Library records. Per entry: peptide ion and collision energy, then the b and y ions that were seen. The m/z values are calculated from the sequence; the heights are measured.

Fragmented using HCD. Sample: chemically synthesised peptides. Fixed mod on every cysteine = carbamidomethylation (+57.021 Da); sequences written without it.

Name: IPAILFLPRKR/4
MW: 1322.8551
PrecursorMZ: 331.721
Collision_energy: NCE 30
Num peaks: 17
175.119 28 y1
186.127 3 y4+++
211.144 19 b2
278.688 59 y4++
282.181 69 b3
303.214 5 y2
335.230 41 y5++
395.265 25 b4
404.264 3 y10+++
408.764 100 y6++
465.306 28 y7++
508.349 2 b5
521.848 21 y8++
556.368 18 y4
557.366 36 y9++
816.520 3 y6
929.604 3 y7

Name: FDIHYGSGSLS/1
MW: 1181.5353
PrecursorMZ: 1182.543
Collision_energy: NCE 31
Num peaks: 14
219.134 2 y2
263.103 4 b2
507.241 3 y6
513.246 100 b4
670.304 17 y7
676.309 57 b5
733.330 20 b6
807.363 42 y8
820.362 11 b7
877.384 8 b8
920.447 31 y9
964.416 15 b9
1035.474 3 y10
1077.500 9 b10

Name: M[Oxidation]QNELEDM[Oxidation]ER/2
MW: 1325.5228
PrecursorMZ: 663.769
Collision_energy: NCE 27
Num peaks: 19
175.119 11 y1
276.101 71 b2
304.162 10 y2
390.144 26 b3
404.679 2 y6++
451.197 21 y3
519.187 37 b4
526.222 2 y8++
566.224 48 y4
590.251 3 y9++
632.271 65 b5
695.266 84 y5
761.313 5 b6
808.351 69 y6
876.340 3 b7
937.393 49 y7
1051.436 100 y8
1152.418 2 b9
1179.495 6 y9